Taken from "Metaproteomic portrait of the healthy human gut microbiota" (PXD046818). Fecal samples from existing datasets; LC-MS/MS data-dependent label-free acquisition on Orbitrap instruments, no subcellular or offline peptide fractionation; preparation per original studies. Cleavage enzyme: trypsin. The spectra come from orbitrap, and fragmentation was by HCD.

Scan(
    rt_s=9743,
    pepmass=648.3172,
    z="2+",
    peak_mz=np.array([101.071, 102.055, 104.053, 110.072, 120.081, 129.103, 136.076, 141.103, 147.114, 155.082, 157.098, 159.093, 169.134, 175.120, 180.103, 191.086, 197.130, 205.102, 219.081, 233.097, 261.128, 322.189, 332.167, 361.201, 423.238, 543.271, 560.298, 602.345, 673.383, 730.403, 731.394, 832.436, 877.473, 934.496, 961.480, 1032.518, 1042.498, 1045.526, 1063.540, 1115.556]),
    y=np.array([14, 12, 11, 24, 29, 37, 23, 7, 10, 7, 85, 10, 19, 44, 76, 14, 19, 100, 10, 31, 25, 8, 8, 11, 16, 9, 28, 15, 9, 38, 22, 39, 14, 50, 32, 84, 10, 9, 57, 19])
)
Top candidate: TMEGFGIHTFR (very high, 99%)
Elemental formula: C58H86N16O16S
Precursor error: +5.4 ppm
Intensity explained: 45%
Bonds covered: 9 of 10
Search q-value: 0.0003
Precursor neutral mass: 1294.620 Da
Residues whose order the peaks leave open: T1-M2
Identified fragments: immonium E at 102.055, immonium M at 104.053, immonium H at 110.072, immonium F at 120.081, y1 at 175.120, a2 at 205.102, b2 at 233.097, y2 at 322.189, y3 at 423.238, y4-NH3 at 543.271, y4 at 560.298, y5 at 673.383, y6 at 730.403, y7 at 877.473, y8 at 934.496, y9-H2O at 1045.526, y9 at 1063.540